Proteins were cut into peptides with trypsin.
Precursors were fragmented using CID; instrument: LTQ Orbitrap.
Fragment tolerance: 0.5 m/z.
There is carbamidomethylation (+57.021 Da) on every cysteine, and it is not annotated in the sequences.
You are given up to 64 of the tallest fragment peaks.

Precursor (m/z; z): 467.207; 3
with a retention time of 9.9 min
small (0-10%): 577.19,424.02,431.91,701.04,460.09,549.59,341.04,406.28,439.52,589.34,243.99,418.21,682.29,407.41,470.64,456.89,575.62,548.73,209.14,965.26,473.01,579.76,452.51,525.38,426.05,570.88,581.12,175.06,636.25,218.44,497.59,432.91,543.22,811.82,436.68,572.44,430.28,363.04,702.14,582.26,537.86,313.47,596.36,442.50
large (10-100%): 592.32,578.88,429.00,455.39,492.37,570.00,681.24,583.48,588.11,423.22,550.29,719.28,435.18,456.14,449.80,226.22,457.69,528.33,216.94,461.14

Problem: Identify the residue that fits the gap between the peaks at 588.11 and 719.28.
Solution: The gap amounts to 131.17; the matching residue is methionine (M) at residue mass 131.04.

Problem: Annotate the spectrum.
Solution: 243.99 (b(2)), 418.21 (y(3)-NH3), 429.00 (y(11)^3+), 435.18 (y(3)), 460.09 (b(4)), 461.14 (precursor-H2O^3+), 470.64 (y(8)^2+), 528.33 (y(9)^2+), 550.29 (y(4)), 578.88 (y(10)^2+), 588.11 (b(6)), 681.24 (y(5)), 682.29 (y(5) iso1), 719.28 (b(7)), 965.26 (b(9))

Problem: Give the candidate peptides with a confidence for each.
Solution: DKTDAGMMDCKK (firm)

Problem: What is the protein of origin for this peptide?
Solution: Elongation factor Ts (tsf, B2UPX5), residues 14 to 25.

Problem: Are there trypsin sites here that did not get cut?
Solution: Number missed: 2, directly after K2 and K11.

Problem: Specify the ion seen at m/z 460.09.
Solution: The signal at m/z 460.09 corresponds to b(4), namely the first 4 residues (DKTD), charge 1+.

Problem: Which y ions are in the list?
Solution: y3, y4, y5, y8, y9, y10 and y11.